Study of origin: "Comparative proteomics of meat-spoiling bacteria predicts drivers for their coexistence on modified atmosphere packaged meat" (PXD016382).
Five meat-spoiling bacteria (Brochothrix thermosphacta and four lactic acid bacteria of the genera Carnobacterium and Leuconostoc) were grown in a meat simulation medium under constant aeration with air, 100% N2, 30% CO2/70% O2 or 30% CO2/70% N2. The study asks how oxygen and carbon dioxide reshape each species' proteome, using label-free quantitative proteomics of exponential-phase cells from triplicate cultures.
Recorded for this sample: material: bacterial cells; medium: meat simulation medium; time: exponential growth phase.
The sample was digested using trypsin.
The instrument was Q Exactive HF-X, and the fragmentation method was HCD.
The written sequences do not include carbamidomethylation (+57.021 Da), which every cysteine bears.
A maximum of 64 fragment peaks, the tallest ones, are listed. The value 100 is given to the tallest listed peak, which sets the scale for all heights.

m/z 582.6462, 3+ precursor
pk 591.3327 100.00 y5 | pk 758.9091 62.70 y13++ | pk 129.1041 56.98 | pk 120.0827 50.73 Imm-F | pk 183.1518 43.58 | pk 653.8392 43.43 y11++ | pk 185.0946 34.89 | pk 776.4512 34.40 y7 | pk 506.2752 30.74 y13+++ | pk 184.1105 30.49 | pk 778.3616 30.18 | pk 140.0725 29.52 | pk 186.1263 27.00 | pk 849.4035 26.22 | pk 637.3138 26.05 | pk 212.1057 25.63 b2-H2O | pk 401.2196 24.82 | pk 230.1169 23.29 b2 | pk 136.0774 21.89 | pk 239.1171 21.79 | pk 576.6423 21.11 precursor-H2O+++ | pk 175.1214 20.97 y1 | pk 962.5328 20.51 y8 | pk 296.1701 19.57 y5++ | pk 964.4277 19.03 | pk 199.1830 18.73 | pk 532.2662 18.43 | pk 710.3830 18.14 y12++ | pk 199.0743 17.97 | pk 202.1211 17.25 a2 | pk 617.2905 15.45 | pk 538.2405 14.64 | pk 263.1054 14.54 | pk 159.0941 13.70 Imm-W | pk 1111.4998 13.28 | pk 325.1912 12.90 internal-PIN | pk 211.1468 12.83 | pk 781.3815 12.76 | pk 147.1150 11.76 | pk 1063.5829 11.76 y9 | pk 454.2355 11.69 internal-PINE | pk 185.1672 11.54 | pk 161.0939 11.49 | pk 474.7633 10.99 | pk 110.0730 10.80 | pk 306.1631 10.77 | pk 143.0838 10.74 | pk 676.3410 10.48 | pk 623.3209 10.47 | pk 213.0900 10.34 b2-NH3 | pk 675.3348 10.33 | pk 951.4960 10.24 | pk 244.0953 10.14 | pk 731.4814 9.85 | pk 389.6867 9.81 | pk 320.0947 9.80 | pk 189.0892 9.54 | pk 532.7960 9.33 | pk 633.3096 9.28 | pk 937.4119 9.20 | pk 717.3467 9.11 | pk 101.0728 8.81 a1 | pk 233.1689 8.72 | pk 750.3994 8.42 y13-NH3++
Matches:
  QTPINETWGKPAFTR - near certain, 99%
Mods: none
Theoretical neutral mass: 1744.8897 Da
Precursor error: +15.5 ppm
Matched intensity: 43%
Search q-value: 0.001
Protein: DUF1002 domain-containing protein (RAK27_13535, A0AAW9JYH9)
Species: Carnobacterium maltaromaticum
Cleavage: one end was not made by the enzyme